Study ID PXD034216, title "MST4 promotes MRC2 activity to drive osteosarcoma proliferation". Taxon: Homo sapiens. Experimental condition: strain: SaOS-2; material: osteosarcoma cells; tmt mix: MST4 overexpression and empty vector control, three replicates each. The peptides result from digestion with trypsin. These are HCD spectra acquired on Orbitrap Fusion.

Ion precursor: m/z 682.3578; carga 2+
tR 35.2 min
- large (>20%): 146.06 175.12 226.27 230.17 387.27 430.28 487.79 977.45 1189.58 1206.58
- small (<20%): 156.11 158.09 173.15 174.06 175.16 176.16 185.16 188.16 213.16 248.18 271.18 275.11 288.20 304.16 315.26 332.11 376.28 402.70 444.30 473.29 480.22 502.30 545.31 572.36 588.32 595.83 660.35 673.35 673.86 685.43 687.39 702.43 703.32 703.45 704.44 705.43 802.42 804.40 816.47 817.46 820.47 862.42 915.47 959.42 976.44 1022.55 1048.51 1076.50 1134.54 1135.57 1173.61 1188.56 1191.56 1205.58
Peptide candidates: {"(+42.01)-MTDDK(+229.16)DVLR": 0.99}
Elemental formula: C54[13C]4H99N14[15N]O20S
Monoisotopic mass: 1362.7016 Da
Mass error: -0.4 ppm
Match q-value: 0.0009
Species: Homo sapiens
Precursor neutral mass: 1362.701 Da
Peak assignments:
146.06  a1
158.09  y1-NH3
174.06  b1
175.12  y1
185.16  int. VL-CO
213.16  int. VL
230.17  tag ion
271.18  y2-NH3
275.11  b2
288.20  y2
332.11  int. TDD
387.27  y3
430.28  y5 2+
473.29  int. DK(+229.16)
480.22  b6-H2O 2+
487.79  y6 2+
502.30  y4
545.31  y7 2+
572.36  int. K(+229.16)DV
588.32  int. DDK(+229.16)
595.83  y8 2+
673.35  parent-H2O 2+
862.42  b5
977.45  b6
1048.51  a7
1076.50  b7